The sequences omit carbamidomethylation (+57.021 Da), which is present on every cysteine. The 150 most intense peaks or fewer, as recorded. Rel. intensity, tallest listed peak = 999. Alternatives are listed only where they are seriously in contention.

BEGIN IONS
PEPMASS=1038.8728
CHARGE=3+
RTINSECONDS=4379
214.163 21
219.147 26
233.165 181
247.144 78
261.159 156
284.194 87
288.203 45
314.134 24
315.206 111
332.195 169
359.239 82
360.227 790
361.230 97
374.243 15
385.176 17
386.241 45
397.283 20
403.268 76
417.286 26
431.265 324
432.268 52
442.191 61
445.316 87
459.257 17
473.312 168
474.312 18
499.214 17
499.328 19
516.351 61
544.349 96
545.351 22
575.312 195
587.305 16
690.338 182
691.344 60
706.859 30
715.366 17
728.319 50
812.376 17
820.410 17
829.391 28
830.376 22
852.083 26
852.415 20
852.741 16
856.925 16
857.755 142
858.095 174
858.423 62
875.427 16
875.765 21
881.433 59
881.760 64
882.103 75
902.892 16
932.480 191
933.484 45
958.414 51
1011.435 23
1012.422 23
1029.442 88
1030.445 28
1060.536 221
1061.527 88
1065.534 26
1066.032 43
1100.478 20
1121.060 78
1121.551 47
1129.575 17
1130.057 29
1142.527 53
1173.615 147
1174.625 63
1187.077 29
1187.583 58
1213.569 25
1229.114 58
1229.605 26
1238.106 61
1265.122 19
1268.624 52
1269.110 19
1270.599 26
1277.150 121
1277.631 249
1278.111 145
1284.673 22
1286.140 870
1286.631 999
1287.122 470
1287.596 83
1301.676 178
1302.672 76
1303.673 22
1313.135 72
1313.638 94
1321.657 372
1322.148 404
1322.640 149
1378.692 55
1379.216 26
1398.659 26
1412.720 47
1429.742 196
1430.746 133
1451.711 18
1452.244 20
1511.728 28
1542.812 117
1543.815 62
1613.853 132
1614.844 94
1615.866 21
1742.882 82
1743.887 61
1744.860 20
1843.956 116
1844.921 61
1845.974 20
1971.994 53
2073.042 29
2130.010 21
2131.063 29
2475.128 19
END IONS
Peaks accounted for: 288.203 is y2 +IR | 359.239 is y3 +A | 575.312 is y5 +SE | 690.338 is y6 +D | 932.480 is y7 +K(+114.04) | 1060.536 is y8 +Q | 1173.615 is y9 +L | 587.305 is y9^2 | 1301.676 is y10 +Q | 1429.742 is y11 +Q | 715.366 is y11^2 | 1542.812 is y12 +L | 1613.853 is y13 +A | 1742.882 is y14 +E | 1843.956 is y15 +T | 1971.994 is y16 +Q | 2073.042 is y17 +T | 1065.534 is y18^2 +G | 1129.575 is y19^2 +Q | 1187.077 is y20^2 +D | 1286.140 is y22^2 +PT | 1321.657 is y23^2 +A | 1451.711 is y25^2 +FI | 360.227 is b3 +IVF | 473.312 is b4 +I | 544.349 is b5 +A | 1378.692 is b24^2 | 1284.673 is y10-17 | 1412.720 is y11-17 | 706.859 is y11-17^2 | 1121.060 is y19-17^2 | 1229.114 is y21-17^2 | 1277.150 is y22-18^2 | 1277.631 is y22-17^2 | 1313.135 is y23-17^2 | 445.316 is a4 | 516.351 is a5 | 219.147 is int. VF-28 | 233.165 is int. FI-28 | 247.144 is int. VF | 261.159 is int. FI | 314.134 is int. PTD | 332.195 is int. FIA | 431.265 is int. VFIA | 442.191 is int. PTDQ | 499.214 is int. PTDQG | 361.230 is b3+i | 432.268 is int. VFIA+i | 474.312 is b4+i | 545.351 is b5+i | 691.344 is y6+i | 933.484 is y7+i | 1066.032 is y18^2+i | 1174.625 is y9+i | 1187.583 is y20^2+i | 1286.631 is y22^2+i | 1287.122 is y22^2+2i | 1302.672 is y10+i | 1303.673 is y10+2i | 1313.638 is y23-17^2+i | 1322.148 is y23^2+i | 1322.640 is y23^2+2i | 1430.746 is y11+i | 1543.815 is y12+i | 1614.844 is y13+i | 1743.887 is y14+i
Top hit: IVFIAPTDQGTQTEALQQLQK(+114.04)DSEAIR
Est. probability: 99%
Not ruled out: nothing close
Mods: a diglycine remnant of ubiquitin on K21; Formula: C134H220N38O47; Theoretical neutral mass: 3113.5993 Da; Precursor mass error: -0.9 ppm; Explained intensity: 79%; Protein match: 55 kDa erythrocyte membrane protein (Mpp1, P70290); Precursor neutral mass: 3113.597 Da; Termini: one end was not made by the enzyme; Residues whose order the peaks leave open: I1-V2, P6-T7, S23-E24, I26-R27

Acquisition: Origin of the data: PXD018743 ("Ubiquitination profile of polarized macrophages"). This one is from Mus musculus. Sample details: material: macrophages; treatment: vehicle (PBS); extract: K-ε-GG ubiquitin remnant peptide enrichment. The sample was digested using trypsin. How were the spectra acquired? On Q Exactive, using HCD.